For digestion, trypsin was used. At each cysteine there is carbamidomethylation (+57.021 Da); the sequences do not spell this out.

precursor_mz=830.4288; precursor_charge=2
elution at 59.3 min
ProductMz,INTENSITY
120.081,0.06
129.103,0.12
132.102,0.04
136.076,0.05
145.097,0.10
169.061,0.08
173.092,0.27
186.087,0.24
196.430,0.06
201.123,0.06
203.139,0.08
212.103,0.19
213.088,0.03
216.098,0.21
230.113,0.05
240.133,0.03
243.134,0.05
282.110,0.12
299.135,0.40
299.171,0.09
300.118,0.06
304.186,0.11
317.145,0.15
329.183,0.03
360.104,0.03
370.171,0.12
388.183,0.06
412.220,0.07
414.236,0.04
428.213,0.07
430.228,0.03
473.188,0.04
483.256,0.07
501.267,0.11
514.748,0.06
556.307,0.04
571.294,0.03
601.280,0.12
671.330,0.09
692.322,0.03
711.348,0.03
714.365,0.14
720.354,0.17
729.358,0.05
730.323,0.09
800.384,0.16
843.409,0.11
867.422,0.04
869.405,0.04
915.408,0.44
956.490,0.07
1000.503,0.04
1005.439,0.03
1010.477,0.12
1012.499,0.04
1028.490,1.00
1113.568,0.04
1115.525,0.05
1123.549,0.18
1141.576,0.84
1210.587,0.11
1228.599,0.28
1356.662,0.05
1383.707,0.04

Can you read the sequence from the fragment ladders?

The precursor appears at m/z 830.4288 with charge 2+; its neutral mass is 1658.843 Da.

y series, C-terminal end first, starting from the mass of water plus a proton (19.018):
y1 132.102: +113.084 = L/I
y2 203.139: +71.037 = A
y3 304.186: +101.047 = T
Subtract the last y ion from the whole peptide (MH+): 1355.66 = a gap of unknown composition

Stepping through the b ions from the N-terminus, beginning from a proton (1.007):
b2 186.087: +185.080 = a mass that would fit A + N, or G + Q
b3 299.171: +113.084 = L/I
b4 428.213: +129.042 = E
b5 556.307: +128.094 = K
b6 671.330: +115.023 = D
b7 800.384: +129.054 = E
b8 915.408: +115.024 = D
b9 1028.490: +113.082 = L/I
b10 1141.576: +113.086 = L/I
b11 1228.599: +87.023 = S
b12 1356.662: +128.063 = Q
Mass difference, last b ion to MH+ minus H2O: 285.18 = a gap of unknown composition

Combined: <185.080>LEKDEDLLSQTAL. These steps give only the mass of each gap. I and L are not distinguished.

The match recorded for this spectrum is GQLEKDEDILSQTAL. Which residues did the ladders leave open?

185.080 Da is GQ, whose residues add up to 185.080.
Total: 1658.836 Da calculated, 1658.843 Da from the precursor.

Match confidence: 99%
Peak identities: 132.102 (y1) | 145.097 (internal TA-CO) | 169.061 (b2-NH3) | 173.092 (internal TA) | 186.087 (b2) | 201.123 (internal LS) | 203.139 (y2) | 212.103 (internal QT-H2O) | 216.098 (internal SQ) | 230.113 (internal QT) | 243.134 (internal LE) | 299.135 (internal SQT-H2O) | 299.171 (b3) | 304.186 (y3) | 317.145 (internal SQT) | 329.183 (internal LSQ) | 360.104 (internal DED) | 388.183 (internal SQTA) | 414.236 (y4-H2O) | 428.213 (b4) | 430.228 (internal LSQT) | 473.188 (internal DEDI) | 501.267 (y5-H2O) | 514.748 (b9 2+) | 556.307 (b5) | 571.294 (b10 2+) | 671.330 (b6) | 720.354 (b13-H2O 2+) | 729.358 (b13 2+) | 800.384 (b7) | 915.408 (b8) | 1010.477 (b9-H2O) | 1028.490 (b9) | 1141.576 (b10) | 1210.587 (b11-H2O) | 1228.599 (b11) | 1356.662 (b12)